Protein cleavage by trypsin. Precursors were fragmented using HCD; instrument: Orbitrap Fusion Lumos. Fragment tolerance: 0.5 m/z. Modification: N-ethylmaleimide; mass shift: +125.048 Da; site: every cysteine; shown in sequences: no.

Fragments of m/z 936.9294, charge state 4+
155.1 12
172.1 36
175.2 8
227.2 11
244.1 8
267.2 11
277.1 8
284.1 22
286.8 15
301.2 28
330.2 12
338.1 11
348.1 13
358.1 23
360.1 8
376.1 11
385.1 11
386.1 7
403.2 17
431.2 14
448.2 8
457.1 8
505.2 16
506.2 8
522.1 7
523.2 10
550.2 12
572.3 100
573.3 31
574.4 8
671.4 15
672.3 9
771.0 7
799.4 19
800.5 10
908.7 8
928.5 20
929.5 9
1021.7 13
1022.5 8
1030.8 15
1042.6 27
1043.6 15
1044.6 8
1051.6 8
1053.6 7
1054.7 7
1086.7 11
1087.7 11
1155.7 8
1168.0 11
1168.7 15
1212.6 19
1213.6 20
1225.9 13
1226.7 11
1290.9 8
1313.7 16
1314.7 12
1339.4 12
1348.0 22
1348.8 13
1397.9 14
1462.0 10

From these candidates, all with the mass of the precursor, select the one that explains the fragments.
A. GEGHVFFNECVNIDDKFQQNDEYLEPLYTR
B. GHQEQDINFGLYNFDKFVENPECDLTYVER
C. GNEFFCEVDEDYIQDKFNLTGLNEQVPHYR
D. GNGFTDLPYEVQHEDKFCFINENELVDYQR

Option C. The number of matched b and y ions is 9 for A, 6 for B, 26 for C and 8 for D.

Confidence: 0.99
Labelled peaks:
175.2 → y1 +R
338.1 → y2 +Y
572.3 → y4 +PH
286.8 → y4 2+
671.4 → y5 +V
799.4 → y6 +Q
928.5 → y7 +E
1042.6 → y8 +N
1155.7 → y9 +L
1212.6 → y10 +G
1313.7 → y11 +T
771.0 → y13 2+ +NL
908.7 → y15 2+ +KF
1086.7 → y18 2+ +IQD
1225.9 → y20 2+ +DY
1348.0 → y22 2+ +DE
1462.0 → y24 2+ +EV
172.1 → b2 +GN
301.2 → b3 +E
448.2 → b4 +F
1051.6 → b8
457.1 → y3-H2O
155.1 → b2-NH3
284.1 → b3-NH3
431.2 → b4-NH3
573.3 → y4 13C
672.3 → y5 13C
800.5 → y6 13C
929.5 → y7 13C
1043.6 → y8 13C
1314.7 → y11 13C